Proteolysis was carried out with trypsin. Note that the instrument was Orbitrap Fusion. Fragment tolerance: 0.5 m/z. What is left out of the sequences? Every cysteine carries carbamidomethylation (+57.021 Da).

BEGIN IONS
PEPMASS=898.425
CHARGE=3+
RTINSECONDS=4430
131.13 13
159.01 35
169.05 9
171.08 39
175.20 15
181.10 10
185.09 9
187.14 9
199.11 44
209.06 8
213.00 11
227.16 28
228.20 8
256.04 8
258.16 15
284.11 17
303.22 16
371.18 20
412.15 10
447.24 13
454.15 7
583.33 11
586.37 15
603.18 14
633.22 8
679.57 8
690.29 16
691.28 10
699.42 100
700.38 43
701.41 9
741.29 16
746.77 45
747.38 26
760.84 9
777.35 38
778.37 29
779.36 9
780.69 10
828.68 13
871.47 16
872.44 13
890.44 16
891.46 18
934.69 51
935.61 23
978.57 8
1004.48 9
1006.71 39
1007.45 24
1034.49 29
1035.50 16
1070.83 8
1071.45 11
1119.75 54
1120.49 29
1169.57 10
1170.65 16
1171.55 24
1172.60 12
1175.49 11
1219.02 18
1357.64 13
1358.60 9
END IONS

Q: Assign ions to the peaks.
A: y6 = 699.42, y21^2+ = 1119.75, y17^2+ = 934.69, y21^3+ = 746.77, y6 iso1 = 700.38, y19^2+ = 1006.71, y9 = 1034.49, y10 = 1171.55, y23^2+ = 1219.02, y2 = 303.22, y8 = 871.47, y9 iso1 = 1035.50, b3 = 258.16, y10^2+ = 586.37, y1 = 175.20, a2 = 131.13, y11 = 1357.64, y15^2+ = 828.68, y10 iso1 = 1172.60, y20^2+ = 1071.45, y22^3+ = 780.69, y11 iso1 = 1358.60, y11^2+ = 679.57

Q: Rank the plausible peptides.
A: SAVPTPEGSPDAGAVWHYGDPLGEQR (prob. 0.99)